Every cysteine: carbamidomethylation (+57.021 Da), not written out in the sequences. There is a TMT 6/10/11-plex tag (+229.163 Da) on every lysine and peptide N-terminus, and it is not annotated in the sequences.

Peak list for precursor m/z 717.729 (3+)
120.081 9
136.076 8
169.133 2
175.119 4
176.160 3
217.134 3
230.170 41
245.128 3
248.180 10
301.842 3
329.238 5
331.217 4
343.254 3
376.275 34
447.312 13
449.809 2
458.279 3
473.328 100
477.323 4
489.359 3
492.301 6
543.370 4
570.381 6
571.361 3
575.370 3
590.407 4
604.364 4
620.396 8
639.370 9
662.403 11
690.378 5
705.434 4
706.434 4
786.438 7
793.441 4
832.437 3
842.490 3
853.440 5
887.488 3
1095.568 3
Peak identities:
376.275 y1 +K
477.323 y2 +T
590.407 y3 +I
705.434 y4 +D
842.490 y5 +H
690.378 b6
853.440 b7 +Y
1095.568 b9 +LE
120.081 Imm-F
136.076 Imm-Y
230.170 cleaved tag
Likeliest peptide: GAGAFGYLEITHDITK [very likely]
Bonds covered: 8 of 15
From protein: Catalase (cat, A0A8K1T1K0)
Order not shown by the fragments: G1-G6, L8-E9, I10-T11

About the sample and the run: The sample was sourced from Haliotis discus hannai. The digesting enzyme was trypsin. Recorded with HCD fragmentation (instrument: LTQ FT).